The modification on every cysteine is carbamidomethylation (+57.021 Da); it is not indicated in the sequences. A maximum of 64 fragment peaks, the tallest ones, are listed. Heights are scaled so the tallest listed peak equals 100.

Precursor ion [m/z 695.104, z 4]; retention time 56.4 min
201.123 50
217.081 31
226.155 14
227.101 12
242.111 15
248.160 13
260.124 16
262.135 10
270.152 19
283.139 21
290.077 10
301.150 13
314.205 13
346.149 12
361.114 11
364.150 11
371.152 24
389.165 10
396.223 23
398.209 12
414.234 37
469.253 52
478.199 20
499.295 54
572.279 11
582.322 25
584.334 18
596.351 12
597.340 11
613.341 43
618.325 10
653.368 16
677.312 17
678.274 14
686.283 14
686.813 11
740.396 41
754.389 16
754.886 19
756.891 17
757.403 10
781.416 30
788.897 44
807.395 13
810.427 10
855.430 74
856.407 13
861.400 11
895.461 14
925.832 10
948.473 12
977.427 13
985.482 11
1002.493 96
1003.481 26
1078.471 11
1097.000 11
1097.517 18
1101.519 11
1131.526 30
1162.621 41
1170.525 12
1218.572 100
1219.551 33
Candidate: AVGDKLPECEAVCGKPK[Carbamyl]NPANPVQR (0.35)
Fragment assignments: 499.295 -> y4, 613.341 -> y5, 781.416 -> y7, 895.461 -> y8, 582.322 -> y10^2, 754.886 -> y13^2, 1097.517 -> y19^2, 584.334 -> b6, 810.427 -> b8, 1170.525 -> b11, 856.407 -> b16^2, 1131.526 -> b21-17^2

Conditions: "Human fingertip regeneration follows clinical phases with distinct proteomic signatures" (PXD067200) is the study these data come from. The analysed material came from Homo sapiens. Proteolysis was carried out with trypsin. The peptides were measured on Q Exactive HF.